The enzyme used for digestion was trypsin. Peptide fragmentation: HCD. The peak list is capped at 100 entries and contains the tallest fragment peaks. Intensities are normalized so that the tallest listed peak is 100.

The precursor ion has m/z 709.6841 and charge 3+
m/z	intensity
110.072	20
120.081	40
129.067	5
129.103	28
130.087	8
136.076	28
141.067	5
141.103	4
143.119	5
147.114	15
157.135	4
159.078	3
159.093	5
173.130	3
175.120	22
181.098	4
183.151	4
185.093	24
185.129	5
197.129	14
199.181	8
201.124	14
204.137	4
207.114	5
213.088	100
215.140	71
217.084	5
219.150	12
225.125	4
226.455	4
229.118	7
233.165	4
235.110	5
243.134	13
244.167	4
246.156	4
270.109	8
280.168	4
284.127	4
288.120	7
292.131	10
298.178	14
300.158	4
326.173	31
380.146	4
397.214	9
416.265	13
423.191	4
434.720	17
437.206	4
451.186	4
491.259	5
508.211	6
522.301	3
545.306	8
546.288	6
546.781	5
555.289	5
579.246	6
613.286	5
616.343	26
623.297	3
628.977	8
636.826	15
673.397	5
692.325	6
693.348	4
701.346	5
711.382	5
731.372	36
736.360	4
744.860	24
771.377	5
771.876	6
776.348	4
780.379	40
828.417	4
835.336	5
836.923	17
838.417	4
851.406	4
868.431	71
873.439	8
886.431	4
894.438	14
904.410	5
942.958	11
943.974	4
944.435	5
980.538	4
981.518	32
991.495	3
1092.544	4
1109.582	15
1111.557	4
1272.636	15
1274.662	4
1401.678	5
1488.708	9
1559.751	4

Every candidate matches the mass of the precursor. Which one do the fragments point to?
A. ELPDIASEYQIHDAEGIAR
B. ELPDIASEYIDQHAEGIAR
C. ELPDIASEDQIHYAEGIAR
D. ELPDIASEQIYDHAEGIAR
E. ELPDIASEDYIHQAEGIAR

A
Totals of matched b and y ions: 24 for A, 19 for B, 17 for C, 19 for D and 18 for E.

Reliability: almost certain, 99%
Peak labels:
y1: 175.120
y2: 246.156
y4: 416.265
y5: 545.306
y6: 616.343
y7: 731.372
y8: 868.431
y8++: 434.720
y9: 981.518
y9++: 491.259
y10: 1109.582
y10++: 555.289
y11: 1272.636
y11++: 636.826
y12: 1401.678
y12++: 701.346
y13: 1488.708
y13++: 744.860
y14: 1559.751
y14++: 780.379
y15++: 836.923
y16++: 894.438
y17++: 942.958
y17+++: 628.977
b2: 243.134
y6-NH3++: 300.158
y8-NH3: 851.406
y10-NH3: 1092.544
y10-H2O++: 546.288
y10-NH3++: 546.781
y14-H2O++: 771.377
y14-NH3++: 771.876
y15-NH3++: 828.417
b2-H2O: 225.125
b4-H2O: 437.206
a2: 215.140
internal-AS-H2O: 141.067
internal-IA-CO: 157.135
internal-AS: 159.078
internal-PD-CO: 185.093
internal-IA: 185.129
internal-DI-CO: 201.124
internal-PD: 213.088
internal-SE: 217.084
internal-DI: 229.118
internal-ASE-H2O: 270.109
internal-ASE: 288.120
internal-YQ: 292.131
internal-LPD: 326.173
internal-SEY: 380.146
internal-ASEY: 451.186
internal-PDIASE: 613.286
immonium H: 110.072
immonium Y: 136.076